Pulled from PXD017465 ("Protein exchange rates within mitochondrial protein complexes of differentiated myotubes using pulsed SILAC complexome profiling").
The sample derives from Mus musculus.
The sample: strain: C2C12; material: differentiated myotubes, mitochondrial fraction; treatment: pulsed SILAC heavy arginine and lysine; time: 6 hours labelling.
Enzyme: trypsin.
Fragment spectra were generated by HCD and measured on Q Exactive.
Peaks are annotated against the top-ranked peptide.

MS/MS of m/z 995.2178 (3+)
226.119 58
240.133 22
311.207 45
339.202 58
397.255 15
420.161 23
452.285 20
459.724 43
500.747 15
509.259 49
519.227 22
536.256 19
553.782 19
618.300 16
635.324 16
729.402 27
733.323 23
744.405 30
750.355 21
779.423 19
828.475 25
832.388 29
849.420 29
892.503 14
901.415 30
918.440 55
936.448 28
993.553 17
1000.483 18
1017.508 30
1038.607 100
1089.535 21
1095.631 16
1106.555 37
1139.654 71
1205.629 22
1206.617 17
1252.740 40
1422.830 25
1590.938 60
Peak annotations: 397.255 is y3+ +HIK | 729.402 is y6+ +FNA | 828.475 is y7+ +V | 1038.607 is y9+ +PI | 1139.654 is y10+ +T | 1252.740 is y11+ +I | 1590.938 is y15+ | 536.256 is b4+ | 635.324 is b5+ +V | 750.355 is b6+ +D | 849.420 is b7+ +V | 936.448 is b8+ +S | 1106.555 is b10+ +VA | 553.782 is b10++ | 1205.629 is b11+ +V | 420.161 is b3-NH3+ | 519.227 is b4-NH3+ | 618.300 is b5-NH3+ | 733.323 is b6-NH3+ | 832.388 is b7-NH3+ | 918.440 is b8-H2O+ | 459.724 is b8-H2O++ | 1017.508 is b9-H2O+ | 509.259 is b9-H2O++ | 1089.535 is b10-NH3+ | 226.119 is internal PAG | 339.202 is internal PAGL | 452.285 is internal PAGLI
Hits:
1) QNH(+57.02)VVDVSVAVSTPAGLITPIVFNAHIK (0.60)
2) (+57.02)-QNHVVDVSVAVSTPAGLITPIVFNAHIK (0.10)
The fragments leave the site open.